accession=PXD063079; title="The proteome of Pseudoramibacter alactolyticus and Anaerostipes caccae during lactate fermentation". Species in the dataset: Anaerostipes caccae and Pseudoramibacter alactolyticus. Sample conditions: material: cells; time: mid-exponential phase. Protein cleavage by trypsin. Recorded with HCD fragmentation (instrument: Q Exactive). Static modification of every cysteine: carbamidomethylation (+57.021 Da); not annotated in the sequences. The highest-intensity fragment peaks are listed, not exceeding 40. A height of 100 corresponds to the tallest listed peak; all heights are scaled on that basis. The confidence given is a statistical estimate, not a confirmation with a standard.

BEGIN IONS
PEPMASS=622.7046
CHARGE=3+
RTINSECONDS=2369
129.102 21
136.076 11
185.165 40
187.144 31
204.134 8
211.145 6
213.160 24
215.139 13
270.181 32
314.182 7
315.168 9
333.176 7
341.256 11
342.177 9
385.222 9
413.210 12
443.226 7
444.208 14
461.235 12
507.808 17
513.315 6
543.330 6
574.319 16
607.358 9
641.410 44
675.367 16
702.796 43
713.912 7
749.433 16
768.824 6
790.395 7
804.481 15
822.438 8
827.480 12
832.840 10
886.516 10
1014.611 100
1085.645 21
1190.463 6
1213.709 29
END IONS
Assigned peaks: 129.102 [y1-H2O] | 136.076 [imm. Y] | 185.165 [a2] | 211.145 [internal PL] | 213.160 [b2] | 270.181 [b3] | 507.808 [y8^2] | 543.330 [y9^2] | 607.358 [y11^2] | 641.410 [y5] | 713.912 [y14^2] | 749.433 [y15^2] | 804.481 [y6] | 827.480 [y17^2] | 1014.611 [y8] | 1085.645 [y9] | 1213.709 [y11]
Ranking:
  VLGVAGGVGAAPLYPQLRK (prob. 99%)
Modifications: none
Calculated mass: 1865.0887 Da
Protein match: Oxidoreductase NAD-binding domain protein (ANACAC_02626, B0MGB6)
Protein positions: 85-103
Protein's organism: Anaerostipes caccae
Measured neutral mass: 1865.092 Da